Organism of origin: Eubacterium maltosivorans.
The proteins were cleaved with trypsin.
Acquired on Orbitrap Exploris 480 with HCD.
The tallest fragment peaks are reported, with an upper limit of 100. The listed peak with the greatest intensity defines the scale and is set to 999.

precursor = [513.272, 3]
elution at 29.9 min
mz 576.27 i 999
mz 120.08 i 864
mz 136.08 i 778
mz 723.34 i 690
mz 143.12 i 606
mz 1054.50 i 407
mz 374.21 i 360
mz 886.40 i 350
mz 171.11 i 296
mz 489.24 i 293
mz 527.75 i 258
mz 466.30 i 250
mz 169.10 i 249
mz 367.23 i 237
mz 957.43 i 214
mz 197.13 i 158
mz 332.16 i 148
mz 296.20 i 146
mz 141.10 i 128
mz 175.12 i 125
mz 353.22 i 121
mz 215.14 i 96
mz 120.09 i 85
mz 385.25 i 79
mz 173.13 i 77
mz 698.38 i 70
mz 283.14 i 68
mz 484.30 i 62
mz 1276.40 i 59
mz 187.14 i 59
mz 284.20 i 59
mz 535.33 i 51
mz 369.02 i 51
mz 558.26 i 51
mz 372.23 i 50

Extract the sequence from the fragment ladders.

The neutral mass is 1536.794 Da for the 3+ precursor at m/z 513.272.

y ladder from the C-terminus, baseline water + proton = 19.018:
y1 175.12: +156.10 = R
y3 374.21: +199.09 = a gap consistent with A + Q
y4 489.24: +115.03 = D
y5 576.27: +87.03 = S
y6 723.34: +147.07 = F
y7 886.40: +163.06 = Y
y8 957.43: +71.03 = A
y9 1054.50: +97.07 = P
Difference between MH+ and the last y ion: 483.30 = a gap, left open

The b series is read from the N-terminus and starts from a proton (1.007):
b2 171.11: +170.10 = a gap consistent with A + V, or G + L/I
b3 284.20: +113.09 = L/I
b4 385.25: +101.05 = T

Joining the ladders at b 385.25 and y 1054.50: 99.06 = V

Reading, N- to C-terminus: <gap 170.10>LTVPAYFSD<gap 199.09>R (unresolved stretches are given as masses). Any L could be I.

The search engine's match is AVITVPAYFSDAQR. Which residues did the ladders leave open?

The gap of 170.10 is AV, calculated 170.106.
The gap of 199.09 is AQ, calculated 199.096.
Total: 1536.794 Da calculated, 1536.794 Da from the precursor.

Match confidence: 0.99
Labelled peaks: 120.08 is Imm-F, 136.08 is Imm-Y, 141.10 is internal PA-CO, 143.12 is a2, 169.10 is internal PA, 171.11 is b2, 175.12 is y1, 187.14 is internal IT-CO, 197.13 is internal VP, 215.14 is internal IT, 284.20 is b3, 332.16 is internal PAY, 367.23 is b4-H2O, 374.21 is y3, 385.25 is b4, 466.30 is b5-H2O, 489.24 is y4, 527.75 is y9^2, 558.26 is y5-H2O, 576.27 is y5, 723.34 is y6, 886.40 is y7, 957.43 is y8, 1054.50 is y9